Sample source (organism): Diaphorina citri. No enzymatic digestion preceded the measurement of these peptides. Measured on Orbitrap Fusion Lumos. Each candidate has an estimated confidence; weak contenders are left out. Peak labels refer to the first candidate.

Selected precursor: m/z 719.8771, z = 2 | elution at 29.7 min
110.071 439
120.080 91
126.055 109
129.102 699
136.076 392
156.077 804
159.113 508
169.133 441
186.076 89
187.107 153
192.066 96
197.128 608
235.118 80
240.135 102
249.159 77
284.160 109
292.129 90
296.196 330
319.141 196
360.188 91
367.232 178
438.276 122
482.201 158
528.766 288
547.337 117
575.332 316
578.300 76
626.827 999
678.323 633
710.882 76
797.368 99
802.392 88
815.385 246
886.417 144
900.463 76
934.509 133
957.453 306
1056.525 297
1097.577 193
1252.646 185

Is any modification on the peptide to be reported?
No, there is none to report.

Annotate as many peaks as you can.
y1 at 156.077 | y2 at 319.141 | y3 at 482.201 | y5 at 678.323 | y6 at 815.385 | y7 at 886.417 | y8 at 957.453 | y9 at 1056.525 | y9^2+ at 528.766 | y10^2+ at 578.300 | y11 at 1252.646 | y11^2+ at 626.827 | b2 at 187.107 | b3 at 284.160 | a2 at 159.113 | VP-CO internal at 169.133 | VP internal at 197.128 | HP internal at 235.118 | VPV internal at 296.196 | PVVA internal at 367.232 | PVVAAH internal at 575.332 | H immonium at 110.071 | Y immonium at 136.076

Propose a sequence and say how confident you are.
SVPVVAAHPVYYH 99%